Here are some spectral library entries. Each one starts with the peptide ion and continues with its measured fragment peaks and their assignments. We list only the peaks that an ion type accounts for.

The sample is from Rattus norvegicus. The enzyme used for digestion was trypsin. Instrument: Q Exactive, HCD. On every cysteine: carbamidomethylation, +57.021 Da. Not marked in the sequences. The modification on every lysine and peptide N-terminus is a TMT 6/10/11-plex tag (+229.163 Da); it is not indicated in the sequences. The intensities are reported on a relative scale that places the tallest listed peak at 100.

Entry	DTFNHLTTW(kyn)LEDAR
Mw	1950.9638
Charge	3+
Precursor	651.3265
MZ 110.0712 INT 78 [immonium H]
MZ 120.0806 INT 2 [immonium F]
MZ 158.0919 INT 3 [y1-NH3]
MZ 175.1185 INT 14 [y1]
MZ 229.1281 INT 2 [y2-NH3]
MZ 230.1697 INT 5 [intact tag]
MZ 246.1554 INT 47 [y2]
MZ 251.1492 INT 2 [internal HL]
MZ 292.1282 INT 3 [internal TW(kyn)]
MZ 345.1965 INT 3 [b1]
MZ 361.1825 INT 7 [y3]
MZ 393.1753 INT 2 [internal TTW(kyn)]
MZ 414.1979 INT 3 [b5-NH3²⁺]
MZ 418.2489 INT 2 [a2]
MZ 422.7099 INT 24 [b5²⁺]
MZ 446.2442 INT 8 [b2]
MZ 520.7731 INT 2 [b7-H2O²⁺]
MZ 565.3194 INT 3 [a3]
MZ 593.3109 INT 14 [b3]
MZ 603.3088 INT 10 [y5]
MZ 679.3616 INT 17 [a4]
MZ 707.3546 INT 100 [b4]
MZ 776.3584 INT 5 [y6-NH3]
MZ 793.3828 INT 6 [y6]
MZ 816.4213 INT 3 [a5]
MZ 827.3897 INT 6 [b5-NH3]
MZ 844.4121 INT 9 [b5]
MZ 894.4313 INT 16 [y7]
MZ 995.4777 INT 33 [y8]
MZ 1108.5615 INT 10 [y9]
$$$$
Confidence: 0.90

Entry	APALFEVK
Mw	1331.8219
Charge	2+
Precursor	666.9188
MZ 120.0808 INT 4 [immonium F]
MZ 141.1021 INT 7 [internal PA-CO]
MZ 169.0970 INT 18 [internal PA]
MZ 230.1701 INT 100 [intact tag]
MZ 233.1647 INT 2 [internal LF-CO]
MZ 261.1601 INT 2 [internal LF]
MZ 273.2122 INT 49 [a1]
MZ 277.1182 INT 2 [internal FE]
MZ 282.1810 INT 10 [internal PAL]
MZ 301.2071 INT 72 [b1]
MZ 376.2755 INT 32 [y1]
MZ 390.2013 INT 2 [internal LFE]
MZ 398.2598 INT 4 [b2]
MZ 429.2505 INT 4 [internal PALF]
MZ 441.3015 INT 6 [a3]
MZ 469.2968 INT 15 [b3]
MZ 475.3439 INT 29 [y2]
MZ 516.8179 INT 2 [y7²⁺]
MZ 554.3864 INT 6 [a4]
MZ 558.2920 INT 8 [internal PALFE]
MZ 582.3807 INT 16 [b4]
MZ 586.3759 INT 2 [y3-H2O]
MZ 604.3862 INT 19 [y3]
MZ 657.3605 INT 3 [internal PALFEV]
MZ 657.9128 INT 2 [precursor-H2O²⁺]
MZ 701.4541 INT 3 [a5]
MZ 729.4481 INT 9 [b5]
MZ 751.4547 INT 25 [y4]
MZ 830.4951 INT 3 [a6]
MZ 858.4913 INT 19 [b6]
MZ 864.5381 INT 13 [y5]
MZ 929.5641 INT 2 [a7]
MZ 935.5756 INT 7 [y6]
MZ 957.5601 INT 7 [b7]
MZ 1014.6176 INT 2 [y7-H2O]
MZ 1032.6278 INT 55 [y7]
$$$$
Confidence: 0.99